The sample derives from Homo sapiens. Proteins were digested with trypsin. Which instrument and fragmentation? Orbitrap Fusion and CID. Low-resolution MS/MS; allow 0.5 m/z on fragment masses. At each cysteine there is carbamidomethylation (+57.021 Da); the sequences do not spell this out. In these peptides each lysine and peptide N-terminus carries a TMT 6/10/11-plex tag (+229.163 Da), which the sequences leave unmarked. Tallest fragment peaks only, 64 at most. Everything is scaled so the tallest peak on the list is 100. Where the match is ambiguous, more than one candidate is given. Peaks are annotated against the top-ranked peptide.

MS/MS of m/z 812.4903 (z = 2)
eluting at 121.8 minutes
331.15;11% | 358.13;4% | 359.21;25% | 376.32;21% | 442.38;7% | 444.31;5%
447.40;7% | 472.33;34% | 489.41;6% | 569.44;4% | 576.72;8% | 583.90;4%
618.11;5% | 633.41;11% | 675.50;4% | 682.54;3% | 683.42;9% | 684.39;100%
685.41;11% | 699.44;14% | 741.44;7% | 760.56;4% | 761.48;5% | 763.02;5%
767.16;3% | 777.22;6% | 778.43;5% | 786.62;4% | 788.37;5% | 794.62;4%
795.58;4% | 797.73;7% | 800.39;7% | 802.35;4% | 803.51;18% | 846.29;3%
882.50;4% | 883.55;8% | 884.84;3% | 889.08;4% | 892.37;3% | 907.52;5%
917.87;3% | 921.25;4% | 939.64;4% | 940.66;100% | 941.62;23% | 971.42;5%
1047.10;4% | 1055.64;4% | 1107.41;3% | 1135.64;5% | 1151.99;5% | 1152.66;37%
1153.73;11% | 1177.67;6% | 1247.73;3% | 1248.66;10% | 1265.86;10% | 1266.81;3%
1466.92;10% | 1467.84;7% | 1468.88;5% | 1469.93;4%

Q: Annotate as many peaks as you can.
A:
376.32 → y1 +K
489.41 → y2 +L
699.44 → y4 +PL
786.62 → y5 +S
883.55 → y6 +P
442.38 → y6++
940.66 → y7 +G
1055.64 → y8 +D
1152.66 → y9 +P
576.72 → y9++
1265.86 → y10 +L
633.41 → y10++
359.21 → b1 +E
472.33 → b2 +L
569.44 → b3 +P
684.39 → b4 +D
741.44 → b5 +G
1248.66 → b10
682.54 → y4-NH3
1247.73 → y10-H2O
907.52 → b7-H2O
331.15 → a1
444.31 → a2
803.51 → precursor-H2O++
685.41 → b4 isotope
941.62 → y7 isotope
1153.73 → y9 isotope
1266.81 → y10 isotope

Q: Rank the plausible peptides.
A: ELPDGPSPLLK
Conf.: 0.99

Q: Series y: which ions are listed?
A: y1, y2, y4, y5, y6, y7, y8, y9 and y10.

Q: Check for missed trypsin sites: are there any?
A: It has none.

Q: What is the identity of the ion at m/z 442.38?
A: That peak, m/z 442.38, is y6++: the last 6 residues (PSPLLK), charge 2+.